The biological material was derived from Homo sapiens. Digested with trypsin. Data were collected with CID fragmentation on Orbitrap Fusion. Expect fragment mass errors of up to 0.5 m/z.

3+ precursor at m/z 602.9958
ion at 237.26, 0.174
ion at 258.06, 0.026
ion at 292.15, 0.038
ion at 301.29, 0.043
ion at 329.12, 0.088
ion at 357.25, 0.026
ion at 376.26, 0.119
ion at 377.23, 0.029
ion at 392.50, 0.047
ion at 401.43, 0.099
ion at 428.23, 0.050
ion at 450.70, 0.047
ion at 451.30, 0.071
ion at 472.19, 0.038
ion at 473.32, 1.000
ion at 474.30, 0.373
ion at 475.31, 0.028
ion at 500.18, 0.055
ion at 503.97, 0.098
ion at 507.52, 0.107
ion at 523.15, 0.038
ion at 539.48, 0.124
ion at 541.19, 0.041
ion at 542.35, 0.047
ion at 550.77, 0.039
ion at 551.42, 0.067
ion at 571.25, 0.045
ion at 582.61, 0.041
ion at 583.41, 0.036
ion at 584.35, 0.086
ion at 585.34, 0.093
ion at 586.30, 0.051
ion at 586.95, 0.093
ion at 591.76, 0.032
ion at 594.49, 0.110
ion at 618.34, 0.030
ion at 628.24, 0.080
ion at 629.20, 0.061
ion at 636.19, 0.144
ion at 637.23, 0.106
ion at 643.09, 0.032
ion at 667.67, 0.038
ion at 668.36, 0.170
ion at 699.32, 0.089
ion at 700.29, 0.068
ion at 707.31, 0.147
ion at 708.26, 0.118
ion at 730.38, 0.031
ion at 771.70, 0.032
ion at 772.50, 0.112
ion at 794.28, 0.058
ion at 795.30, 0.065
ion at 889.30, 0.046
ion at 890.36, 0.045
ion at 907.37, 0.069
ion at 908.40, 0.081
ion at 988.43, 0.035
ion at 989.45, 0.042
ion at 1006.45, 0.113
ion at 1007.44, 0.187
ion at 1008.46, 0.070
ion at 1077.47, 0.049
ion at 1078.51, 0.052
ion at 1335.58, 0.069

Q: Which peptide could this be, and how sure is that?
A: TYEEIASLVAEQPK[TMT6plex]
ID confidence: 0.99

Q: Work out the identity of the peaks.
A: 237.26 y2²⁺; 301.29 y3²⁺; 376.26 y1; 377.23 y1 isotope; 401.43 y5²⁺; 473.32 y2; 474.30 y2 isotope; 503.97 b9²⁺; 507.52 y7²⁺; 523.15 b4; 539.48 b10²⁺; 550.77 y8²⁺; 584.35 y3-NH3; 618.34 b5-H2O; 636.19 b5; 643.09 y10²⁺; 707.31 b6; 730.38 y4; 794.28 b7; 907.37 b8; 1006.45 b9; 1077.47 b10